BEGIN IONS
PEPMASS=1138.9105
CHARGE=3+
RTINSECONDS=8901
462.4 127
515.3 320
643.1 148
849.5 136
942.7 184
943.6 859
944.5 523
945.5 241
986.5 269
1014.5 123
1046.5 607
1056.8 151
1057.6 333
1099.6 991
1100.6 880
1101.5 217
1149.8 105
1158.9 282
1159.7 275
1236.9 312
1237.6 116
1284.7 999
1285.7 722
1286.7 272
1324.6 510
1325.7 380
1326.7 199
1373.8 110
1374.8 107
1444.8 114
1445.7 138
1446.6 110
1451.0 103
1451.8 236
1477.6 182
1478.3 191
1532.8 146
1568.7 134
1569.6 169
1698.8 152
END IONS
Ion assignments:
m/z 462.4: y4+
m/z 943.6: y9+
m/z 1056.8: y10+
m/z 1284.7: y12+
m/z 643.1: y12++
m/z 1444.8: y13+
m/z 1046.5: y19++
m/z 1158.9: y21++
m/z 1373.8: y25++
m/z 1451.0: y27++
m/z 515.3: b3+
m/z 986.5: b8+
m/z 1099.6: b9+
m/z 1324.6: b11+
m/z 849.5: b14++
m/z 942.7: b16++
m/z 1236.9: b21++
m/z 1477.6: b26++
m/z 1149.8: y21-H2O++
m/z 944.5: y9+ isotope
m/z 1285.7: y12+ isotope
m/z 1325.7: b11+ isotope
Rank 1: [TMT6plex]-EGVPGADMLPQPYLDASC[Carbamidomethyl]PMLPTALVSLSR
Confidence in the match: 90%
Chemical formula: C147[13C]4H245N36[15N]O46S3
Intensity explained: 67%
Precursor neutral mass: 3413.710 Da

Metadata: This one is from Homo sapiens. Protease for the digest: trypsin. Instrument = Orbitrap Fusion Lumos; fragmentation = CID. Fragment masses are of low resolution, good to about 0.5 m/z.